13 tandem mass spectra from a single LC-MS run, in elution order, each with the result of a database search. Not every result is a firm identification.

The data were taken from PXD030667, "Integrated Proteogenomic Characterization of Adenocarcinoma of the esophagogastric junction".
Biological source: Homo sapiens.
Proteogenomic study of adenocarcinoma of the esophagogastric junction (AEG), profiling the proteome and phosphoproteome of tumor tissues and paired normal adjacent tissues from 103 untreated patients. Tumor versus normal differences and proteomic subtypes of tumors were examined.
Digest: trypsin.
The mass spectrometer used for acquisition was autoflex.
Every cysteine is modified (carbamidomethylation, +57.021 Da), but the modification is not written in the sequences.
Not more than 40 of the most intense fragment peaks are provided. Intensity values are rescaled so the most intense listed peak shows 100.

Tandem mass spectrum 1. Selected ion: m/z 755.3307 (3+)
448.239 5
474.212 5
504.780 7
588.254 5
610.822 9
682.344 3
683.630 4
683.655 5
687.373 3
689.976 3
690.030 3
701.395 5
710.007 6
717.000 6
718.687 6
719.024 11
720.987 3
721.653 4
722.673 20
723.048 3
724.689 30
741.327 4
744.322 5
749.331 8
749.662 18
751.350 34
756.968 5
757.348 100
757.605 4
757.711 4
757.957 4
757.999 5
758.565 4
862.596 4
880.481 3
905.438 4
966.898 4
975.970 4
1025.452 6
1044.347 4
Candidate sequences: {"TNSSDSERS[+79.9663]PDLGHSTQIPR": "possible", "TNSS[+79.9663]DSERSPDLGHSTQIPR": "unlikely", "TNS[+79.9663]SDSERSPDLGHSTQIPR": "unlikely", "TNSSDS[+79.9663]ERSPDLGHSTQIPR": "unlikely"}
The site of the modification is ambiguous.
Peaks accounted for (first sequence): 448.24 y8(2+), 504.78 y9(2+), 610.82 y11(2+), 701.40 y6, 721.65 y19(3+), 722.67 parent-H3PO4(3+), 749.33 parent-H2O(3+), 749.66 parent-NH3(3+), 975.97 y18-H3PO4(2+), 1044.35 b9

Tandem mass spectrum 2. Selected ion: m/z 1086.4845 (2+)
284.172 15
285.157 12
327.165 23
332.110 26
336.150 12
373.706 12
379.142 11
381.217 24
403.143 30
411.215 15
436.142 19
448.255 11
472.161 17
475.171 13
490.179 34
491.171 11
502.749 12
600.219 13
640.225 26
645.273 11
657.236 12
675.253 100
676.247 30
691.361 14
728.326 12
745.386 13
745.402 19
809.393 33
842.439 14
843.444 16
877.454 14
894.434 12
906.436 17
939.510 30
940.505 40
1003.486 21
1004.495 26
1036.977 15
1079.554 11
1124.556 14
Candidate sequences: {"[+42.0106]-SSDASQGVITT[+79.9663]PPPPSM[+15.9949]PHK": "likely", "[+42.0106]-SSDASQGVIT[+79.9663]TPPPPSM[+15.9949]PHK": "unlikely"}
The site of the modification is ambiguous.
Peaks accounted for (first sequence): 284.17 y2, 332.11 b3, 381.22 y3, 403.14 b4, 472.16 b5-H2O, 490.18 b5, 600.22 b6-H2O, 657.24 b7-H2O, 675.25 b7, 809.39 y7, 906.44 y8, 1003.49 y9, 1004.50 y9 iso1

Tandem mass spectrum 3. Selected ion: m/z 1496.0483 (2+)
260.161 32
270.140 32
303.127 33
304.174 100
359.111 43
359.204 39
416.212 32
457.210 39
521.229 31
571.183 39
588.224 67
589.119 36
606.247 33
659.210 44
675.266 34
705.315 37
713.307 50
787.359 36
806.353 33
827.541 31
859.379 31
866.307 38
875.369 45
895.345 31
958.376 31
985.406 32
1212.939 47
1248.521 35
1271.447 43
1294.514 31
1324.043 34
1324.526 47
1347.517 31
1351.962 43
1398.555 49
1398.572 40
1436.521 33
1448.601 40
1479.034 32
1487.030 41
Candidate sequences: {"SISQSSTDSYSSAASYTDS[+79.9663]S[+79.9663]DDETSPR": "unlikely", "SISQSSTDSYSSAASYTDS[+79.9663]SDDET[+79.9663]SPR": "unlikely", "SISQSSTDSYSSAASYTDSS[+79.9663]DDET[+79.9663]SPR": "unlikely", "SISQSSTDSYSSAASYT[+79.9663]DSS[+79.9663]DDETSPR": "unlikely"}
The site of the modification is ambiguous.
Peaks accounted for (first sequence): 260.16 a3, 270.14 b3-H2O, 359.20 y3, 416.21 b4, 806.35 b8, 875.37 b9-H2O, 1271.45 y11-H3PO4, 1487.03 parent-H2O(2+)

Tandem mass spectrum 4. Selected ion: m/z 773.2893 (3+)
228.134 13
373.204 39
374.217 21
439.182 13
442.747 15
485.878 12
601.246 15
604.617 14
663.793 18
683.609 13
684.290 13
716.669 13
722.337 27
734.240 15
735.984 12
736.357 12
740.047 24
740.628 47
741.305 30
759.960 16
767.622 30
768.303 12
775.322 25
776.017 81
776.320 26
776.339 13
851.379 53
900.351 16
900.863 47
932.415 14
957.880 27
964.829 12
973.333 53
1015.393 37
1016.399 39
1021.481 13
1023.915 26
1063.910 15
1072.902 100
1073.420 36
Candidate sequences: {"[+42.0106]-MDDDSYSHHS[+79.9663]GLEYADPEK": "possible", "[+42.0106]-MDDDSYS[+79.9663]HHSGLEYADPEK": "unlikely", "[+42.0106]-MDDDSY[+79.9663]SHHSGLEYADPEK": "unlikely"}
The site of the modification is ambiguous.
Peaks accounted for (first sequence): 373.20 y3, 722.34 y6, 734.24 b12(2+), 740.63 parent-H3PO4(3+), 767.62 parent-NH3(3+), 775.32 y13(2+), 851.38 y7, 900.35 y15(2+), 957.88 y16(2+), 973.33 b16(2+), 1015.39 y17(2+), 1021.48 y9, 1023.92 y18-H3PO4(2+), 1063.91 y18-H2O(2+), 1072.90 y18(2+)

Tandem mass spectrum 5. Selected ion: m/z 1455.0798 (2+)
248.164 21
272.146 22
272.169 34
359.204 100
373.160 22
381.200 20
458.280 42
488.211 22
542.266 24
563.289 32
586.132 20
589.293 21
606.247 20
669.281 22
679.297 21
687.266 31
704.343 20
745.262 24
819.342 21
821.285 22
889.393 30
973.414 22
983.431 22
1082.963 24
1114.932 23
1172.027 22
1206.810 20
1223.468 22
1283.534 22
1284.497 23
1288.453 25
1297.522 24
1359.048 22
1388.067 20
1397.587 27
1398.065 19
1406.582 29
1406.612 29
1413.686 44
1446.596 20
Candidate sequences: {"SISQSSTDSYSSAASYTDSS[+79.9663]DDEVSPR": "unlikely", "SISQSSTDSYSSAASYTDS[+79.9663]SDDEVSPR": "unlikely"}
The site of the modification is ambiguous.
Peaks accounted for (first sequence): 272.17 y2, 359.20 y3, 458.28 y4, 973.41 y9-H3PO4, 1283.53 b13-H2O, 1284.50 b13-NH3

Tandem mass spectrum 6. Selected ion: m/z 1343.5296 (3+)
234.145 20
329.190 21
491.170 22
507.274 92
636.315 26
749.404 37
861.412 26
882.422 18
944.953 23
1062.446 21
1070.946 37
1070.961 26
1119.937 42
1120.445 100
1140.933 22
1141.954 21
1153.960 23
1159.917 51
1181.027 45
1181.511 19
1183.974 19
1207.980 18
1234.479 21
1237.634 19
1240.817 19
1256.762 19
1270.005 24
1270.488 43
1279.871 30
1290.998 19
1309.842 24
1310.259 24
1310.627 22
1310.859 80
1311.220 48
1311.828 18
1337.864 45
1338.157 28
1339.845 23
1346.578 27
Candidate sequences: {"TINNQHS[+79.9663]VESQDNDQPDYDSVAS[+79.9663]DEDTDLETTASK": "unlikely", "T[+79.9663]INNQHSVESQDNDQPDYDSVAS[+79.9663]DEDTDLETTASK": "unlikely", "TINNQHS[+79.9663]VESQDNDQPDYDS[+79.9663]VASDEDTDLETTASK": "unlikely", "TINNQHS[+79.9663]VESQDNDQPDYDSVASDEDT[+79.9663]DLETTASK": "unlikely"}
The site of the modification is ambiguous.
Peaks accounted for (first sequence): 234.15 y2, 507.27 y5, 636.32 y6, 749.40 y7, 1070.96 y20-H3PO4(2+), 1119.94 y20(2+), 1120.45 y20(2+) iso1, 1140.93 b19(2+), 1183.97 y21(2+), 1309.84 y34(3+), 1310.86 parent-H3PO4(3+), 1337.86 parent-NH3(3+)

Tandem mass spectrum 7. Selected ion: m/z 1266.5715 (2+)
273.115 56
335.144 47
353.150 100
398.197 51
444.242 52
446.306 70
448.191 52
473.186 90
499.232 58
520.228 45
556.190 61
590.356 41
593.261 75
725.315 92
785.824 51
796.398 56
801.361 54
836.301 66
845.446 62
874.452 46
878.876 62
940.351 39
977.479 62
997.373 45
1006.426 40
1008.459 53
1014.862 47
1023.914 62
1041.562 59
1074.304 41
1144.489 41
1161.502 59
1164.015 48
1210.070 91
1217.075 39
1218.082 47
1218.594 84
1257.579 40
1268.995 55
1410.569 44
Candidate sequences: {"HS[+79.9663]QPSPEPHSPTEPPAWGSSIVK": "possible", "HSQPS[+79.9663]PEPHSPTEPPAWGSSIVK": "unlikely", "HSQPSPEPHS[+79.9663]PTEPPAWGSSIVK": "unlikely"}
The site of the modification is ambiguous.
Peaks accounted for (first sequence): 335.14 b3-H3PO4, 446.31 y4, 499.23 int. PAWGS, 590.36 y6, 785.82 b14-H2O(2+), 845.45 y16(2+), 878.88 b16(2+), 940.35 b8, 1041.56 y10, 1257.58 parent-H2O(2+)

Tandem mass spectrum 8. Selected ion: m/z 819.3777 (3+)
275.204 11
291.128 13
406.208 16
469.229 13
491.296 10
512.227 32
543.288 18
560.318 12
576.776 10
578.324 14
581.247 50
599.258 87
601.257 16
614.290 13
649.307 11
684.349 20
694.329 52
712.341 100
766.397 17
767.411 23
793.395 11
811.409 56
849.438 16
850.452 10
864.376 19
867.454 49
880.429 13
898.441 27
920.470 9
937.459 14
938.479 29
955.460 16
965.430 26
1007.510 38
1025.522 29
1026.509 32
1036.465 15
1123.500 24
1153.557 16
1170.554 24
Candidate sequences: {"HGSMVSLVSGASGYSATSTSS[+79.9663]FKK": "likely", "HGSMVSLVSGASGYSATSTS[+79.9663]SFKK": "unlikely"}
The site of the modification is ambiguous.
Peaks accounted for (first sequence): 275.20 y2, 291.13 b6-H2O(2+), 406.21 b8(2+), 469.23 b10-H2O(2+), 491.30 y4-H3PO4, 512.23 b5, 576.78 b13-H2O(2+), 578.32 y5-H3PO4, 581.25 b6-H2O, 599.26 b6, 684.35 a7, 694.33 b7-H2O, 712.34 b7, 793.40 b8-H2O, 811.41 b8, 864.38 y7, 867.45 y8-H3PO4, 880.43 b9-H2O, 898.44 b9, 937.46 b10-H2O, 955.46 b10, 965.43 y8, 1025.52 y10-H3PO4, 1036.47 y9, 1123.50 y10, 1170.55 b13

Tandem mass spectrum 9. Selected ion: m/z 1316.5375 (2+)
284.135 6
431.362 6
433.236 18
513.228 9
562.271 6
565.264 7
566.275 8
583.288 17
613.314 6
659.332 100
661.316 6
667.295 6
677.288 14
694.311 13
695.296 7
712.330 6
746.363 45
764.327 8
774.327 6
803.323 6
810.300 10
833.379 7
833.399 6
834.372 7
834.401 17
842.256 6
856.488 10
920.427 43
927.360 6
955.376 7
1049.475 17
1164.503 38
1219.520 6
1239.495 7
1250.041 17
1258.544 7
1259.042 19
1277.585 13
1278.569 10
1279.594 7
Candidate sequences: {"GLNTS[+79.9663]QESDDDILDESSSPEGTQK": "possible", "GLNT[+79.9663]SQESDDDILDESSSPEGTQK": "unlikely"}
The site of the modification is ambiguous.
Peaks accounted for (first sequence): 433.24 y4, 513.23 int. PEGTQ, 583.29 b6-H3PO4, 659.33 y6, 712.33 b7-H3PO4, 746.36 y7, 810.30 b7, 833.40 y8, 920.43 y9, 1049.48 y10, 1164.50 y11, 1277.59 y12

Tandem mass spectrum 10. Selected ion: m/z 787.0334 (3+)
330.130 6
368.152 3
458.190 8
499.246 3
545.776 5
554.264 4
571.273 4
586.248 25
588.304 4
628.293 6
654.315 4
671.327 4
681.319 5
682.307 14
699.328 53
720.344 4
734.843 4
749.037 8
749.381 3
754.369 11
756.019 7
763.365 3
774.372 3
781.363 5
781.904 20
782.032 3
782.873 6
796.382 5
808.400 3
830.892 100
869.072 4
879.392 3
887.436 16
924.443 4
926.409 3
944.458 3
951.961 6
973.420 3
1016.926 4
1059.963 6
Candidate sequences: {"AEEQQLPPPLSPPS[+79.9663]PSTPNHR": "possible", "AEEQQLPPPLS[+79.9663]PPSPSTPNHR": "unlikely", "AEEQQLPPPLSPPSPST[+79.9663]PNHR": "unlikely"}
The site of the modification is ambiguous.
Peaks accounted for (first sequence): 330.13 b3, 458.19 b4, 499.25 int. EQQL, 586.25 b5, 681.32 b6-H2O, 682.31 b6-NH3, 699.33 b6, 720.34 y19(3+), 754.37 parent-H3PO4(3+), 763.37 y20(3+), 781.36 parent-NH3(3+), 781.90 y15-H3PO4(2+), 796.38 b7, 808.40 y7, 830.89 y15(2+), 887.44 y16(2+)

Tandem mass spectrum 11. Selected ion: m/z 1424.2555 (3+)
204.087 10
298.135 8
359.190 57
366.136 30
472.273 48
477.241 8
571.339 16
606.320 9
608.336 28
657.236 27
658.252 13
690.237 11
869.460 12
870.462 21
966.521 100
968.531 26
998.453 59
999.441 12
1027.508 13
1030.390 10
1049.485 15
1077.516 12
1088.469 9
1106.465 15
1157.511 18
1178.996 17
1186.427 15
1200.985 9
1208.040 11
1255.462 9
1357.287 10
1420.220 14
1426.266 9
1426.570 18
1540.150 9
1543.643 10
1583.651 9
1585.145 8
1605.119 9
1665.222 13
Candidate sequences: no reliable match

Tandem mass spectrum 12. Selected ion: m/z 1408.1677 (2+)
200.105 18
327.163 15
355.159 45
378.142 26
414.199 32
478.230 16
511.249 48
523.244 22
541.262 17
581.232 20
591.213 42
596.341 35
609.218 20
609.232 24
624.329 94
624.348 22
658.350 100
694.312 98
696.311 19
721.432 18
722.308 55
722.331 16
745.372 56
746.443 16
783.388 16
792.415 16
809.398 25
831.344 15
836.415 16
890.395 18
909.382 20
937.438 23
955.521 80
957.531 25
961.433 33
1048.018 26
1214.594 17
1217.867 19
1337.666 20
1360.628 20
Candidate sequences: {"LPS[+79.9663]SSGLPAADVSPATAEEPLSPSTPTR": "possible", "LPSS[+79.9663]SGLPAADVSPATAEEPLSPSTPTR": "unlikely", "LPSSS[+79.9663]GLPAADVSPATAEEPLSPSTPTR": "unlikely"}
The site of the modification is ambiguous.
Peaks accounted for (first sequence): 355.16 int. PAAD, 378.14 b3, 511.25 b6-H3PO4, 541.26 int. PAADVS, 581.23 a6, 591.21 b6-H2O, 609.23 b6, 624.33 b7-H3PO4, 658.35 y6, 694.31 a7, 722.31 b7, 745.37 y7, 792.42 b9-H3PO4, 890.40 b9, 955.52 y9, 961.43 b10

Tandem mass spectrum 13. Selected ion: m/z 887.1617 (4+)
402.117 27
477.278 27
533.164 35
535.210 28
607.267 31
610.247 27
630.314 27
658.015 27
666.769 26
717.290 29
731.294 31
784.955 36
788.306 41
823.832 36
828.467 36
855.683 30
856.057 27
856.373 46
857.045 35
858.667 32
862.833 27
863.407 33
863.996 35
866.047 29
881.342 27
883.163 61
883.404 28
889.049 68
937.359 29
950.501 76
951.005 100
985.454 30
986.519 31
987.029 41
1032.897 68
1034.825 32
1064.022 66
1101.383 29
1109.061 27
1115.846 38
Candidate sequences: {"ISENY[+79.9663]SDKSDIENADESSSSILKPLISPAAER": "likely", "ISENYSDKS[+79.9663]DIENADESSSSILKPLISPAAER": "unlikely"}
The site of the modification is ambiguous.
Peaks accounted for (first sequence): 477.28 y9(2+), 630.31 y6, 666.77 b11(2+), 731.29 b12(2+), 784.96 y15(2+), 788.31 b13(2+), 823.83 b14(2+), 828.47 y16(2+), 881.34 b15(2+), 937.36 b16-NH3(2+), 950.50 y18(2+), 951.01 y18(2+) iso1, 1032.90 b18(2+), 1034.83 y28(3+), 1115.85 y30(3+)